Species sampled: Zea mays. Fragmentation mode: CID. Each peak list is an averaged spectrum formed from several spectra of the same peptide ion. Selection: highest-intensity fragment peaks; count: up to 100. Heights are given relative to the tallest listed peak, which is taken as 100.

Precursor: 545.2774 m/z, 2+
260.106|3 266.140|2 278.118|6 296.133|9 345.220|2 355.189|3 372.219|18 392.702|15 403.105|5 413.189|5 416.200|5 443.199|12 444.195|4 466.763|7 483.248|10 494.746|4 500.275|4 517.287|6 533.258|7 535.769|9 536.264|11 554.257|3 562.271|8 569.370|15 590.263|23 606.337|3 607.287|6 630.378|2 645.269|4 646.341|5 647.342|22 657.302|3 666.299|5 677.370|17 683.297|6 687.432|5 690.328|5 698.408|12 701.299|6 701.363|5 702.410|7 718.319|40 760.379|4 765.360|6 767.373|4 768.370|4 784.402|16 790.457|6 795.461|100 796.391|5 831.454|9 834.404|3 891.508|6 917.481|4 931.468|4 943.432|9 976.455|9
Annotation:
- y3, 372.22
- y4, 500.28
- y5, 647.34
- y6, 784.40
- y6++, 392.70
- y7, 931.47
- y8++, 494.75
- b4, 443.20
- b5, 590.26
- b6, 718.32
- b8, 943.43
- y3-NH3, 355.19
- y4-NH3, 483.25
- y6-NH3, 767.37
- b6-NH3, 701.30
- a5, 562.27
- a6, 690.33
- parent-H2O++, 536.26
- internal-HFQ, 413.19
- b4 isotope, 444.20
Peptide call: TGFHFQPQK - confident, 99%
Modified residues: none; Molecular formula: C51H72N14O13; Explained intensity: 41%; Bonds covered: 7 of 8; Residues whose order the peaks leave open: P7-Q8